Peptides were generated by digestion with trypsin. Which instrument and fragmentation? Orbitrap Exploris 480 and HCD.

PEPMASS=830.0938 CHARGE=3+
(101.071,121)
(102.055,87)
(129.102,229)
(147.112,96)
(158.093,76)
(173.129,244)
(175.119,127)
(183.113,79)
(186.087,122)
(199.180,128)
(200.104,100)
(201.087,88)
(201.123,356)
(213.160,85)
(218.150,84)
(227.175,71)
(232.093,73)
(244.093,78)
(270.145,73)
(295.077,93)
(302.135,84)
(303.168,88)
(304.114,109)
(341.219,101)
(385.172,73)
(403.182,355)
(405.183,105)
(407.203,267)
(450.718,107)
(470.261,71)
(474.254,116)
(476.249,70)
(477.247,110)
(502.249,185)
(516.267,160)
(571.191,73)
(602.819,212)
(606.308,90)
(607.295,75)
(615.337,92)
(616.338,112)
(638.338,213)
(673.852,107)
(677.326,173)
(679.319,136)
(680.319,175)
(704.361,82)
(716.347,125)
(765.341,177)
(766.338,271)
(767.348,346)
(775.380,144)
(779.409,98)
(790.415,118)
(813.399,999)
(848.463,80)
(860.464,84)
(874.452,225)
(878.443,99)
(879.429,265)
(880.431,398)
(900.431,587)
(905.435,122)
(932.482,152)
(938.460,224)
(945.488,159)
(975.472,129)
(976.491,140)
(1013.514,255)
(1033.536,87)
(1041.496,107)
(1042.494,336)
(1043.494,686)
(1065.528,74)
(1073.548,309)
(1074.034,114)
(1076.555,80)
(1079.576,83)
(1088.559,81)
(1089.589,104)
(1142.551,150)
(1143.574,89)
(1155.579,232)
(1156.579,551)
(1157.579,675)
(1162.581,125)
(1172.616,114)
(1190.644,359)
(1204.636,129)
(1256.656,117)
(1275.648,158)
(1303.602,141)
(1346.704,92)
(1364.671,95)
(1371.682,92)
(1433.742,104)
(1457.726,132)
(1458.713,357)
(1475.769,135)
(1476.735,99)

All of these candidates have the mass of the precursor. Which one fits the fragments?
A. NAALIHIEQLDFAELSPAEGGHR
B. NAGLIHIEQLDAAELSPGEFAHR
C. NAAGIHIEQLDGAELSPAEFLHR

Candidate B.

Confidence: 99%
Labelled peaks:
175.119 y1
716.347 y6
813.399 y7
407.203 y7²⁺
900.431 y8
450.718 y8²⁺
1013.514 y9
1142.551 y10
607.295 y11²⁺
186.087 b2
848.463 b8
1204.636 b11
602.819 b11²⁺
638.338 b12²⁺
1346.704 b13
673.852 b13²⁺
1157.579 b22²⁺
1143.574 y21-NH3²⁺
1457.726 b14-H2O
1458.713 b14-NH3
878.443 b17-NH3²⁺
158.093 a2
101.071 imm. Q
102.055 imm. E
Another precursor seems to contribute: KISTSEEVAQVGTISANGDKQVGLDIAEAMQK (4+), giving y1 147.112, y4 477.247, y6 677.326, b7 775.380, y7 790.415, b8 874.452, y8 905.435, b9 945.488, b10 1073.548, b11 1172.616